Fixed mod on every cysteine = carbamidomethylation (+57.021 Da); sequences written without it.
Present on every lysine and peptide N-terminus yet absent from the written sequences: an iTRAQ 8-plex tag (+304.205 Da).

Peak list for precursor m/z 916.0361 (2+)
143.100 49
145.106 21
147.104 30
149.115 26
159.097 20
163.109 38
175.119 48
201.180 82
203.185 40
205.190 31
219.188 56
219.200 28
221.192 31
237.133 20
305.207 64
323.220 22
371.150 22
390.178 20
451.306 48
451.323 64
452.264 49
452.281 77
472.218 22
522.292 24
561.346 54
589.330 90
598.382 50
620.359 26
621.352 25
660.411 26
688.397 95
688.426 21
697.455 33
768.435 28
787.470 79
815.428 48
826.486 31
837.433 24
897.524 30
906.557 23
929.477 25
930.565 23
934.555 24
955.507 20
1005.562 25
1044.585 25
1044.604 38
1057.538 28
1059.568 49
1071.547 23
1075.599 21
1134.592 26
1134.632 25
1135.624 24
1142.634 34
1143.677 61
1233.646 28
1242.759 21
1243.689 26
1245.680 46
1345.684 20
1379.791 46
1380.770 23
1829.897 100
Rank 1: FHVVFAEVFK (very strong, 99%)
Precursor mass error: -4.2 ppm; Bond coverage: 9 of 9
Peak assignments: 451.32 is y_1, 452.28 is b_1, 561.35 is a_2, 589.33 is b_2, 598.38 is y_2, 660.41 is a_3, 688.40 is b_3, 697.46 is y_3, 787.47 is b_4, 826.49 is y_4, 897.52 is y_5, 934.56 is b_5, 1044.60 is y_6, 1134.63 is b_7, 1143.68 is y_7, 1242.76 is y_8, 1379.79 is y_9, 1380.77 is b_9

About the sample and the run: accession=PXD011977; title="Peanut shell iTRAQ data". The analysed material came from Arachis hypogaea. The sample: run type: fraction series; material: shell; extract: high-pH reversed-phase peptide fraction; itraq channels: mixed treatment conditions. The protein sample was treated with trypsin for digestion. Recorded on TripleTOF 5600.